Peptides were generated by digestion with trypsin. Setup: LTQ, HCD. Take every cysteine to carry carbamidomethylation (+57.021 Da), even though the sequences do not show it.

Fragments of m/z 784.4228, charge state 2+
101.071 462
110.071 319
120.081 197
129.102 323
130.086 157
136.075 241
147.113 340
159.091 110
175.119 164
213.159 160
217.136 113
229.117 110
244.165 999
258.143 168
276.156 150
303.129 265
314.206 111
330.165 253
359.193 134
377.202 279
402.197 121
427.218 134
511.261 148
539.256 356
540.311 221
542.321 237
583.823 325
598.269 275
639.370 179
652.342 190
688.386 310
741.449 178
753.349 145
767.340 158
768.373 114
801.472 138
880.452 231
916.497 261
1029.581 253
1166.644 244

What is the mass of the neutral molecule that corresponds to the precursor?
Take the m/z, subtract 1.00728, multiply what remains by 2, and you get 1566.831 Da.

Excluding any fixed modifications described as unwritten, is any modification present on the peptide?
No.

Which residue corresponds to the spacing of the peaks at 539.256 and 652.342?
The separation is 113.086, consistent with leucine or isoleucine (L/I) at residue mass 113.084.

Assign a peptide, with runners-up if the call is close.
SSQVHIDLPTLTEK (prob. 0.99)

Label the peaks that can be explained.
Imm-Q	101.071
b5+	539.256
y1+	147.113
y10++	583.823
y1-H2O+	129.102
Imm-H	110.071
y6+	688.386
y3+	377.202
b3+	303.129
y8+	916.497
y9+	1029.581
y10+	1166.644
b8+	880.452
b6+	652.342
y2-H2O+	258.143
y1-NH3+	130.086
y2+	276.156
a5+	511.261
y7+	801.472
internal DLPT	427.218
y3-H2O+	359.193
b4+	402.197
internal ID	229.117